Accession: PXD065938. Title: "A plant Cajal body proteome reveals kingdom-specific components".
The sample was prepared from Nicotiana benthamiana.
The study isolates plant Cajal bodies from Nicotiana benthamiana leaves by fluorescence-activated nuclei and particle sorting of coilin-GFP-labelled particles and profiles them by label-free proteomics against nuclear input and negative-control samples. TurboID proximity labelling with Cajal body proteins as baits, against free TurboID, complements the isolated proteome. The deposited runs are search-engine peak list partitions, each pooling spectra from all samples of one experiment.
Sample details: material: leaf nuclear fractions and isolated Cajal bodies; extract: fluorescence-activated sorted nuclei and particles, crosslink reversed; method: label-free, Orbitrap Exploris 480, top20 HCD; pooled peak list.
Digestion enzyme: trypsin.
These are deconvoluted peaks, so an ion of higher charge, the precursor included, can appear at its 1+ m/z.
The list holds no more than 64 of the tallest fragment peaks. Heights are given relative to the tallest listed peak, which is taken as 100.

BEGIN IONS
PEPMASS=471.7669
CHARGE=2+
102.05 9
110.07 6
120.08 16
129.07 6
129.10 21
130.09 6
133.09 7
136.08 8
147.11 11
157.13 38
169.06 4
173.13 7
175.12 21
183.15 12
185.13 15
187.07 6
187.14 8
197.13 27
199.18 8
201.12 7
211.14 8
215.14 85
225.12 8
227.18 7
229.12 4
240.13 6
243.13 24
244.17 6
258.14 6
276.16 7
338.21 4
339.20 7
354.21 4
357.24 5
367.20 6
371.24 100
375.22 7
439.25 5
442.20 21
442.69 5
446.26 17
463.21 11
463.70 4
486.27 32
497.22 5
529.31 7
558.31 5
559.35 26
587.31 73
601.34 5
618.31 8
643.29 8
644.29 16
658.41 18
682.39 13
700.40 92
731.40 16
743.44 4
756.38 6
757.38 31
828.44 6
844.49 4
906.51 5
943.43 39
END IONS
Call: EILTDPVR, probability 98%
PTMs: none; Chemical formula: C41H71N11O14; Monoisotopic mass: 941.5182 Da; Precursor mass error: +1.1 ppm; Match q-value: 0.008
Ion assignments:
371.24: y_3
700.40: y_6
215.14: a_2
587.31: y_5
486.27: y_4
197.13: internal PV
243.13: b_2
175.12: y_1
682.39: y_6-H2O
102.05: a_1
199.18: internal IL-CO
225.12: b_2-H2O
227.18: internal IL
439.25: b_4-H2O
338.21: b_3-H2O
354.21: y_3-NH3